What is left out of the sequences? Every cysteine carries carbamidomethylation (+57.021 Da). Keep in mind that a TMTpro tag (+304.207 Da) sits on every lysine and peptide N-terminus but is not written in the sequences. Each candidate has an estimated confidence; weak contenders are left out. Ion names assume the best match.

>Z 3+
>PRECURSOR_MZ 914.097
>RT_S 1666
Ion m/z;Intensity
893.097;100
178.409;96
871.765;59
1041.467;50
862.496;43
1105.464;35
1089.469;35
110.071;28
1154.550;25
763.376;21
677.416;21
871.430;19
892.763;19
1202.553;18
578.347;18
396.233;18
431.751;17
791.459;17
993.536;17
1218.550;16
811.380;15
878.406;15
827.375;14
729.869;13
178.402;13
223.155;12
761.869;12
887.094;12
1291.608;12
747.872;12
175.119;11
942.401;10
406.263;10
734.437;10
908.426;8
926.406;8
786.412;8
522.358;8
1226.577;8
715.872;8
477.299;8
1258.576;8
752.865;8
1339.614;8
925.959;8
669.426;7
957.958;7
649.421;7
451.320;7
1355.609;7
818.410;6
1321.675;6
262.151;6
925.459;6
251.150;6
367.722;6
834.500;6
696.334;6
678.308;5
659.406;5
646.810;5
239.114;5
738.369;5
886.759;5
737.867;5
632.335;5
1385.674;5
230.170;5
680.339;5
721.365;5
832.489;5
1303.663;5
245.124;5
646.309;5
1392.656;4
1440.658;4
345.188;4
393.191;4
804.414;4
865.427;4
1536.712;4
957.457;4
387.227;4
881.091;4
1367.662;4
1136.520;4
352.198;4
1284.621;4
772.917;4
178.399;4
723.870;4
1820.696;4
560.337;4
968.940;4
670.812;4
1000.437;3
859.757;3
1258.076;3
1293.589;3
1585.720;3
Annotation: 175.119 = y1 | 262.151 = y2 | 393.191 = y3 | 680.339 = y6 | 827.375 = y7 | 942.401 = y8 | 1105.464 = y9 | 1218.550 = y10 | 1355.609 = y11 | 678.308 = y11++ | 406.263 = b1 | 477.299 = b2 | 578.347 = b3 | 677.416 = b4 | 734.437 = b5 | 791.459 = b6 | 862.496 = b7 | 993.536 = b8 | 1284.621 = b11 | 1385.674 = b12 | 761.869 = b13++ | 818.410 = b14++ | 957.457 = b16++ | 245.124 = y2-NH3 | 763.376 = y7-CH4SO | 878.406 = y8-CH4SO | 1041.467 = y9-CH4SO | 1154.550 = y10-CH4SO | 1291.608 = y11-CH4SO | 646.309 = y11-CH4SO++ | 1392.656 = y12-CH4SO | 1536.712 = y14-CH4SO | 560.337 = b3-H2O | 659.406 = b4-H2O | 1321.675 = b12-CH4SO | 1367.662 = b12-H2O | 752.865 = b13-H2O++ | 649.421 = a4 | 834.500 = a7 | 892.763 = precursor-CH4SO+++ | 908.426 = precursor-NH3+++ | 352.198 = int. THI | 110.071 = immonium H | 646.810 = y11-CH4SO++ iso1 | 957.958 = b16++ iso1
Proposed sequence: TATVGGAMM[Oxidation]GSTHIYDM[Oxidation]STVMSR
Chance of being right: 95%
Chemical formula: C106[13C]7H187N29[15N]2O39S4
Theoretical neutral mass: 2739.2661 Da
Intensity explained: 45%
Cleavages seen: 18 of 22
Protein match: Splicing factor 3B subunit 2 (SF3B2, Q13435)
Protein positions: 792-814

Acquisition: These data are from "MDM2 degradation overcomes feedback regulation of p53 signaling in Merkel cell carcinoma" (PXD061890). Organism: Homo sapiens. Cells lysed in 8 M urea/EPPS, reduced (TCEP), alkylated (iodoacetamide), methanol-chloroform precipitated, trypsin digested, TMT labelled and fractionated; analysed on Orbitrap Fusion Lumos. Enzymatic digestion was performed using trypsin. The measurements used Orbitrap Fusion Lumos as the mass spectrometer and HCD for fragmentation.